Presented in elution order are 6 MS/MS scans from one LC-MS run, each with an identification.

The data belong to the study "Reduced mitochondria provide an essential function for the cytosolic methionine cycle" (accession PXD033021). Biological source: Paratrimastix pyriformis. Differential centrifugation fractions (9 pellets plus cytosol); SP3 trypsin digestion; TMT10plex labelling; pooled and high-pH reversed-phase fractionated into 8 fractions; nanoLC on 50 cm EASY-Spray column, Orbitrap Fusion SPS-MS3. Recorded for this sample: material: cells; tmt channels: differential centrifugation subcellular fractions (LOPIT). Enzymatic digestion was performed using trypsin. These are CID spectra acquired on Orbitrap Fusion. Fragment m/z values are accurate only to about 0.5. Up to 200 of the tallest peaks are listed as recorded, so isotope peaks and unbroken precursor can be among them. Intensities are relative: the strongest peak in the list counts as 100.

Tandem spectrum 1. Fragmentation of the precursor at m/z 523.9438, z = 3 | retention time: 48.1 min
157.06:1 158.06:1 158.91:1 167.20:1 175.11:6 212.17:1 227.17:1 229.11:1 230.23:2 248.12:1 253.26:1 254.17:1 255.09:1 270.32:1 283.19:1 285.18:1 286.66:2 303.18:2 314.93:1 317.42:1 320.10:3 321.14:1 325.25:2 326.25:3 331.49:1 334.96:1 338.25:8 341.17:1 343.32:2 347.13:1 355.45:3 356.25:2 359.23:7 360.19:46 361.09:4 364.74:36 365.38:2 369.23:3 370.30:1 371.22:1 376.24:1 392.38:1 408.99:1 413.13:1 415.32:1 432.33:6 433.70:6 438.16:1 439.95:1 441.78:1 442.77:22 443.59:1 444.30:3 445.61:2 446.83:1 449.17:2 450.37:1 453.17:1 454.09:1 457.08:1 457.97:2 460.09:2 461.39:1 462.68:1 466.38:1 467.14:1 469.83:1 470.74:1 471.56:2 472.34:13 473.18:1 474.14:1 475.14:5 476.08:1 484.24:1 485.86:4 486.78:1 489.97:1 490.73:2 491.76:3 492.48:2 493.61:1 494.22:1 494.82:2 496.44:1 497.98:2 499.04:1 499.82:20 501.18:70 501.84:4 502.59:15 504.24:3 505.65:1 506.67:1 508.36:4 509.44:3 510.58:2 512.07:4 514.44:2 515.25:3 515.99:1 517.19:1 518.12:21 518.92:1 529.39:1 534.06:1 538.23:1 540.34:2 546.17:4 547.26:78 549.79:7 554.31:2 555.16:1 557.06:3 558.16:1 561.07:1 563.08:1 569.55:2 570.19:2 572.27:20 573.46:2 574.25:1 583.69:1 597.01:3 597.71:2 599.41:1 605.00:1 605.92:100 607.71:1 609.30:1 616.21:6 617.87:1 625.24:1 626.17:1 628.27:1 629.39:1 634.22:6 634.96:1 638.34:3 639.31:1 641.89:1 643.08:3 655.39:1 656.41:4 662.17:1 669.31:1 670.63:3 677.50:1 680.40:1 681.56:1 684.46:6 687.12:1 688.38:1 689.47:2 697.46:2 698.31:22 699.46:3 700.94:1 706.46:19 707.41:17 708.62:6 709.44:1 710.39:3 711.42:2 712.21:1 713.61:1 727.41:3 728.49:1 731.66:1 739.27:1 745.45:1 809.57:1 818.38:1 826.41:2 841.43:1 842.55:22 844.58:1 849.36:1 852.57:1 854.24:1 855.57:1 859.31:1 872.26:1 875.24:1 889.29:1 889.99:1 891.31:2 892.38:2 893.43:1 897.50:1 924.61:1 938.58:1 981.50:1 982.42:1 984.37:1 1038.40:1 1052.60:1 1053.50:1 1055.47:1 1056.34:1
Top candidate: [TMT6plex]-ELPSADRPN[Deamidated]GQR
Confidence: 0.95
Peaks accounted for: 605.92 is b9++, 501.18 is y9++, 360.19 is y3, 364.74 is y6++, 698.31 is b11++, 842.55 is b6, 518.12 is prec-H2O+++, 499.82 is b7++, 572.27 is y5, 472.34 is b2, 549.79 is y10++, 359.23 is b1, 175.11 is y1, 475.14 is y4, 656.41 is b4, 361.09 is y3 M+1, 727.41 is b5, 638.34 is b4-H2O, 444.30 is a2, 286.66 is y5++, 826.41 is y7-NH3, 573.46 is y5 M+1, 473.18 is b2 M+1, 728.49 is b5 M+1, 476.08 is y4 M+1, 639.31 is b4-H2O M+1

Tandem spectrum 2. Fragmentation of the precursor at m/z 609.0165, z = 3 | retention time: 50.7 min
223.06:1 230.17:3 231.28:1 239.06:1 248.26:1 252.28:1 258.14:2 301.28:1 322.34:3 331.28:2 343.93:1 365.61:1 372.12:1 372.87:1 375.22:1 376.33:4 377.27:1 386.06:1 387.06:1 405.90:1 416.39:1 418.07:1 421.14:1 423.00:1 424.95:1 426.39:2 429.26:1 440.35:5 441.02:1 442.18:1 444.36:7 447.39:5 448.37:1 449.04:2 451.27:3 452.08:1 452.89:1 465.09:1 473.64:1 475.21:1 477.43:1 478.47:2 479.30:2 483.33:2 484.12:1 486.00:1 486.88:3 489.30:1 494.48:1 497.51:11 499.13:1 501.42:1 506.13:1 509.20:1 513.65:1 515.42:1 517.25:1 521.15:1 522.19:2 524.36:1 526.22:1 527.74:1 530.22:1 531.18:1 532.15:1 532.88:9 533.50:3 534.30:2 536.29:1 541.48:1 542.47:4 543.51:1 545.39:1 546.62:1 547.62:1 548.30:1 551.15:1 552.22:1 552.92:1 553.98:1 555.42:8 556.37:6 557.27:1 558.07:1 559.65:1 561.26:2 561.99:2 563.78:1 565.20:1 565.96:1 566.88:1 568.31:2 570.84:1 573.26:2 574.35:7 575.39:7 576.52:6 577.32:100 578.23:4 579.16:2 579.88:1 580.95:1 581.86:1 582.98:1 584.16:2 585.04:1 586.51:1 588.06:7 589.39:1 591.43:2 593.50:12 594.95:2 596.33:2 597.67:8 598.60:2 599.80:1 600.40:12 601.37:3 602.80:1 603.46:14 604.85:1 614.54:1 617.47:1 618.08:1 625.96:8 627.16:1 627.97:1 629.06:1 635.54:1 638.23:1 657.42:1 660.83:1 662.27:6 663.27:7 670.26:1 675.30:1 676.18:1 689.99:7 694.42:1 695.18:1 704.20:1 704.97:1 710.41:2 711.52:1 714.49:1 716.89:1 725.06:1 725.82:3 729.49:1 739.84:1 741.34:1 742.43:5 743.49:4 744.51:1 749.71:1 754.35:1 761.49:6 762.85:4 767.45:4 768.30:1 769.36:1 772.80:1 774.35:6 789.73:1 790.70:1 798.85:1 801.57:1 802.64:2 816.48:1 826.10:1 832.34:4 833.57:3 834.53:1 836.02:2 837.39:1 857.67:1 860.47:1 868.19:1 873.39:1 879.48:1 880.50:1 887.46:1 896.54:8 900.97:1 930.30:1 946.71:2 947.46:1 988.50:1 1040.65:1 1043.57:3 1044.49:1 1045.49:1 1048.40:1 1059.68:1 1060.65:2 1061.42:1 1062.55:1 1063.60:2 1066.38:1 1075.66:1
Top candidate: [TMT6plex]-AVTIQHNAGEQAK[TMT6plex]
Confidence: 0.99
Peaks accounted for: 603.46 is prec-H2O+++, 497.51 is b7++, 532.88 is b8++, 625.96 is b10++, 689.99 is b11++, 761.49 is y5, 440.35 is b6++, 447.39 is y2, 742.43 is b5, 376.33 is y1, 542.47 is y8++, 483.33 is b3-H2O, 448.37 is y2 M+1, 377.27 is y1 M+1

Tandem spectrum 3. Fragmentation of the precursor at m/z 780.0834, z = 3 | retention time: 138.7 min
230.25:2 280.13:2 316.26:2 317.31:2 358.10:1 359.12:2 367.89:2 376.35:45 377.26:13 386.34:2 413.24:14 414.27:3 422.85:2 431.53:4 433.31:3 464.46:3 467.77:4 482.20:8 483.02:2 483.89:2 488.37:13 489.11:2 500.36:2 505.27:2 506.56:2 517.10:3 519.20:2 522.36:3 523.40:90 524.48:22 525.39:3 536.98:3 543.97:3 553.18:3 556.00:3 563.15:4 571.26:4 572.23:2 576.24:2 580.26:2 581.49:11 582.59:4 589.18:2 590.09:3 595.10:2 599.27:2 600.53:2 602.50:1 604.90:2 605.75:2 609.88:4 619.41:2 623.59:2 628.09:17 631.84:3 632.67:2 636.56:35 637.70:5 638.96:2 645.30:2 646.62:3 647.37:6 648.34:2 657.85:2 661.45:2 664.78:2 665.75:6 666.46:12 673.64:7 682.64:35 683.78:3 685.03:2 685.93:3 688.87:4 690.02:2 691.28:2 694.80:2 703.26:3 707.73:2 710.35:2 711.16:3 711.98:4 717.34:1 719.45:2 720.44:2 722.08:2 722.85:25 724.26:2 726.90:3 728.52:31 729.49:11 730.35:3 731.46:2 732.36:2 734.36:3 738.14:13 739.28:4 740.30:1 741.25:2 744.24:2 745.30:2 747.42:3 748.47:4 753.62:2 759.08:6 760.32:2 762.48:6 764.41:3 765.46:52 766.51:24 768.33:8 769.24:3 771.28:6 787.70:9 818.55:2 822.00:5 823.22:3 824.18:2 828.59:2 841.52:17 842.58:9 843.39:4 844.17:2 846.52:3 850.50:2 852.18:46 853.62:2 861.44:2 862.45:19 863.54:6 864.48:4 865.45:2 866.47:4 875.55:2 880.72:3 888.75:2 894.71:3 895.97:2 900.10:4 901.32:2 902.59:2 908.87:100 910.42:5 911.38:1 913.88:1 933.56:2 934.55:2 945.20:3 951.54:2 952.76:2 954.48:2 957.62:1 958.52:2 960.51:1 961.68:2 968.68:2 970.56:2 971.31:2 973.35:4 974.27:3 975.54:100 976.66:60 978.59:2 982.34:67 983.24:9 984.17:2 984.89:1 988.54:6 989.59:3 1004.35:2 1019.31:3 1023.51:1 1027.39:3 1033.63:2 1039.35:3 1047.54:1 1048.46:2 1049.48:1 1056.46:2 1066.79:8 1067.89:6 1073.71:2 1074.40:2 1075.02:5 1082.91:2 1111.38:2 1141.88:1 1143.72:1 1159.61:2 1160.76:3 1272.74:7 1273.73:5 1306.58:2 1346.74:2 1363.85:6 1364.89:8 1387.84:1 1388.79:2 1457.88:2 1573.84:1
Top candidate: [TMT6plex]-Q[Deamidated]C[Carbamidomethyl]GASQIPSIDSVELFK[TMT6plex]
Confidence: 0.98
Peaks accounted for: 908.87 is b15++, 975.54 is b7, 523.40 is y2, 982.34 is b16++, 976.66 is b7 M+1, 765.46 is y4, 852.18 is b14++, 376.35 is y1, 636.56 is y3, 682.64 is y10++, 766.51 is y4 M+1, 524.48 is y2 M+1, 862.45 is b6, 628.09 is b10-H2O++, 738.14 is b12++, 488.37 is b7++, 377.26 is y1 M+1, 581.49 is y8-H2O++, 787.70 is b13++, 1272.74 is b10, 1363.85 is y10, 863.54 is b6 M+1, 647.37 is b4, 637.70 is y3 M+1, 1273.73 is b10 M+1, 748.47 is y4-NH3, 734.36 is b5, 576.24 is b3, 519.20 is b2, 951.54 is y6, 648.34 is b4 M+1

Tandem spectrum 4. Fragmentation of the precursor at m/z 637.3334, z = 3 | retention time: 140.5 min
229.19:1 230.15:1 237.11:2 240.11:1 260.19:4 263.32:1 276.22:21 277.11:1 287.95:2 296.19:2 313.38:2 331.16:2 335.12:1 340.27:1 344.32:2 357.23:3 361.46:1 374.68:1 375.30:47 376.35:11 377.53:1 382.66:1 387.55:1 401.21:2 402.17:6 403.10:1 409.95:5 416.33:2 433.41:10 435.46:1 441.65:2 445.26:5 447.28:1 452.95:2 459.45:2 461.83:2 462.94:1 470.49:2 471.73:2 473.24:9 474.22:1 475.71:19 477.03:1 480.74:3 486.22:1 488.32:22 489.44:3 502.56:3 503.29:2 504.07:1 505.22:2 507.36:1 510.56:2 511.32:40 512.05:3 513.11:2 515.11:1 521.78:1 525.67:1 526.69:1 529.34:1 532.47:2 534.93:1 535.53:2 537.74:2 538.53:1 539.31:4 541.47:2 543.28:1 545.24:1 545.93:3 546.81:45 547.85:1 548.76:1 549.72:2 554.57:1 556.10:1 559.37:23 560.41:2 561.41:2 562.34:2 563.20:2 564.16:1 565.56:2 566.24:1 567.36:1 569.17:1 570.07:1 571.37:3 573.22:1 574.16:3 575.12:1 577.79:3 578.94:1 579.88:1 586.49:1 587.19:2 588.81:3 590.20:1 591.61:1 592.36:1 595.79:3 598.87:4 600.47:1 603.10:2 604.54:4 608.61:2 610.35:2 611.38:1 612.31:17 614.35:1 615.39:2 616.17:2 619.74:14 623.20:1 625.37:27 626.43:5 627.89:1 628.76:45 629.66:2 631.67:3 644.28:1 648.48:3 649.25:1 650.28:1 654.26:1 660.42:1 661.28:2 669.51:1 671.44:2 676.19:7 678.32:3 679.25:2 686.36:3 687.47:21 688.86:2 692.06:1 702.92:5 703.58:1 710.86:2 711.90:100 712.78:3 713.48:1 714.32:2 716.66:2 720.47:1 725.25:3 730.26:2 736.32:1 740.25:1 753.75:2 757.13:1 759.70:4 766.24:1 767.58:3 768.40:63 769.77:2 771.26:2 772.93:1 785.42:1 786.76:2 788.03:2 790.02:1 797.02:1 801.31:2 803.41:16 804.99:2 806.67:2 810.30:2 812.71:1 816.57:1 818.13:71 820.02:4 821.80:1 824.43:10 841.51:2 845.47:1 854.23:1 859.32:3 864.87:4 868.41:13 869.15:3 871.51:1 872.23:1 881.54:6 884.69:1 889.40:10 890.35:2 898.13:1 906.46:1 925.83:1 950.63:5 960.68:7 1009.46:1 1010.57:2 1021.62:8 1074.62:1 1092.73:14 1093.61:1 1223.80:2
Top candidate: [TMT6plex]-C[Carbamidomethyl]LANDFAAMQALVTR
Confidence: 0.99
Peaks accounted for: 711.90 is b11++, 818.13 is b13++, 768.40 is b12++, 375.30 is y3, 546.81 is b8++, 511.32 is b7++, 559.37 is y5, 488.32 is y4, 687.47 is y6, 276.22 is y2, 475.71 is b6++, 612.31 is b9++ or y11++, 803.41 is b5, 1092.73 is b8, 868.41 is b14++, 376.35 is y3 M+1, 889.40 is y8, 1021.62 is b7, 960.68 is y9, 409.95 is y7++, 950.63 is b6, 445.26 is y8++, 489.44 is y4 M+1, 357.23 is y3-H2O, 890.35 is y8 M+1, 560.41 is y5 M+1, 1093.61 is b8 M+1

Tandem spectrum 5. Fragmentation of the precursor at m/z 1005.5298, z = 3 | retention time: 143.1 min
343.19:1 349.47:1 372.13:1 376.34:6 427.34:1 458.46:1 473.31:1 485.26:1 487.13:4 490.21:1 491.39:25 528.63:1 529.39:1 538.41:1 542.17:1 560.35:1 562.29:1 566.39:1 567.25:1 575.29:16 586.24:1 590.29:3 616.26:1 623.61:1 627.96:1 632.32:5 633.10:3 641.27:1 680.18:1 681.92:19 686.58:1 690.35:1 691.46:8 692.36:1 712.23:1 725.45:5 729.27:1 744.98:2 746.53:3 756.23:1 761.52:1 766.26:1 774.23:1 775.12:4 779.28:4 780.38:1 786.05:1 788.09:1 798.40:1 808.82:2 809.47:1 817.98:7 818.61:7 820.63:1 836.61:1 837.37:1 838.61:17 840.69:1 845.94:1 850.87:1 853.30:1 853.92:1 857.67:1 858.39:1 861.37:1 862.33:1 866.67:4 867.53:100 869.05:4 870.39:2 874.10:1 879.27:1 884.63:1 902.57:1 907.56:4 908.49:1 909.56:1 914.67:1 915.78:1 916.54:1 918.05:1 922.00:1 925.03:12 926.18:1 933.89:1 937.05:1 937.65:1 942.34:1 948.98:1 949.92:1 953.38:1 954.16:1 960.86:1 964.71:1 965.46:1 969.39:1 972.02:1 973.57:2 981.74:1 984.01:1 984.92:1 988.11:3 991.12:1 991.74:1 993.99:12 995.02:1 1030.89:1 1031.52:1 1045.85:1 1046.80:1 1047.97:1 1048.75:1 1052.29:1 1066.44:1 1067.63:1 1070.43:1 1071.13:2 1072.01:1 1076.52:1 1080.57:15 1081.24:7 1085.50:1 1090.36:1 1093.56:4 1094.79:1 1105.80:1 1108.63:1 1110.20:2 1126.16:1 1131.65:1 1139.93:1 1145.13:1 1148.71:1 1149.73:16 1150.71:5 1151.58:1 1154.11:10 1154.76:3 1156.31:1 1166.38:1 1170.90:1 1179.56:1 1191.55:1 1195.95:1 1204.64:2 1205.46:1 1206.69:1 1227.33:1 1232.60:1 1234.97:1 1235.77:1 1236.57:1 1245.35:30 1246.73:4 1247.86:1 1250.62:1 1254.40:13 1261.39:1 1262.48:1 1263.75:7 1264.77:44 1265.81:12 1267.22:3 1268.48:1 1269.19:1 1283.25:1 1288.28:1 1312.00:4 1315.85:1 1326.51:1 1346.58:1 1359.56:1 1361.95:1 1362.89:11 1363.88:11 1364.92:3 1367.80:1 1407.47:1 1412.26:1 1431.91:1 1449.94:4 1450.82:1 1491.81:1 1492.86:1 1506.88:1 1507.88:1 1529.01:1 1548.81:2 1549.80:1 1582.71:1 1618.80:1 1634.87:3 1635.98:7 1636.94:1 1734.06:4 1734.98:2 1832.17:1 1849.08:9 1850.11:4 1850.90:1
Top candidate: [TMT6plex]-IDASYGAGEGLVSGQVDPDVYTVDK[TMT6plex] picked at isotope +1
Confidence: 0.90
Peaks accounted for: 867.53 is b16++, 491.39 is y2, 681.92 is b12++, 1080.57 is b20++ or y19-H2O++, 925.03 is b17++, 1362.89 is b12, 1363.88 is b12 M+1, 1849.08 is b17, 691.46 is y4, 376.34 is y1, 725.45 is b13++, 907.56 is b7, 1734.06 is b16, 1093.56 is b9, 1449.94 is b13, 1850.11 is b17 M+1, 1246.73 is b11-NH3, 1634.87 is b15, 1734.98 is b16 M+1, 1247.86 is b11-NH3 M+1, 692.36 is y4 M+1, 908.49 is b7 M+1, 1450.82 is b13 M+1

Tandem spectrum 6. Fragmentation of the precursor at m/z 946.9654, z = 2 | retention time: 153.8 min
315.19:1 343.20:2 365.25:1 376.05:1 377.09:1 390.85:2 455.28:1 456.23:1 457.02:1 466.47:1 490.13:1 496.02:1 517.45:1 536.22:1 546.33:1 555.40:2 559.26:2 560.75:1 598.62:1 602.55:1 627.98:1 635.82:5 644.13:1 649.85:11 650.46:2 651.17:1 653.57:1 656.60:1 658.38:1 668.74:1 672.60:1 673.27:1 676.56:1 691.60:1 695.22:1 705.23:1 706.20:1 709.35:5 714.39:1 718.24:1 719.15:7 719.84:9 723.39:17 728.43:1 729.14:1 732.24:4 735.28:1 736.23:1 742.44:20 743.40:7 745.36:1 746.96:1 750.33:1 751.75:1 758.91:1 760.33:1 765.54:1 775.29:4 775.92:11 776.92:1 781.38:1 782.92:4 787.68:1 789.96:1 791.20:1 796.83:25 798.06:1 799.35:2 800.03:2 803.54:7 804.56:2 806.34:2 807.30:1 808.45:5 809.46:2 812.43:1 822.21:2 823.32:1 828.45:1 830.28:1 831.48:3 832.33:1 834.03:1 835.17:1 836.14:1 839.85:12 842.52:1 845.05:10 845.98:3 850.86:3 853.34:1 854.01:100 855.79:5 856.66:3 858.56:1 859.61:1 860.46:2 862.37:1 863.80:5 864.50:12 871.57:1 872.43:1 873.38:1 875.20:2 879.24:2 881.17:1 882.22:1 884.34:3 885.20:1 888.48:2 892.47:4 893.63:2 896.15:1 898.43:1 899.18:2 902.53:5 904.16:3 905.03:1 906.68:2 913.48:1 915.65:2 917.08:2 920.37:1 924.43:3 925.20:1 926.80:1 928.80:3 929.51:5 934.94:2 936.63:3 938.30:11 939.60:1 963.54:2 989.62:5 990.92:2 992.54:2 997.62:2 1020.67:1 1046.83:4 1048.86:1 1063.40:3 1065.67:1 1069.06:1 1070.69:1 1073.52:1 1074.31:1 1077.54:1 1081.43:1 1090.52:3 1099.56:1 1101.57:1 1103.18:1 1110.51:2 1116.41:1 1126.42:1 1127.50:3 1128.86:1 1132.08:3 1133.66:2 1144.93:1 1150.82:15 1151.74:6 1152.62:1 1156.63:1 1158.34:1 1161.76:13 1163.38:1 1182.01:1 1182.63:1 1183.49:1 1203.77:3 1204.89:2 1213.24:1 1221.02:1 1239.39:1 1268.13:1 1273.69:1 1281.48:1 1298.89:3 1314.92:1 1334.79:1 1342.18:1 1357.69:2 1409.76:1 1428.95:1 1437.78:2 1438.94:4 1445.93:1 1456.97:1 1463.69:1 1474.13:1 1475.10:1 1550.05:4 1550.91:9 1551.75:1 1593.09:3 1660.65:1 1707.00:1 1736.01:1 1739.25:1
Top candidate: [TMT6plex]-LSEMLWGDHFFNPA
Confidence: 0.99
Peaks accounted for: 854.01 is b12++, 796.83 is b11++, 723.39 is y12-H2O++ or b10++, 1161.76 is b8, 649.85 is b9++, 938.30 is prec-H2O++, 775.92 is y13++, 845.05 is b12-H2O++, 1550.91 is y13, 803.54 is b5, 989.62 is b6, 1046.83 is b7, 1090.52 is y9, 1203.77 is y10, 1298.89 is b9, 559.26 is b3, 1204.89 is y10 M+1, 804.56 is b5 M+1, 1551.75 is y13 M+1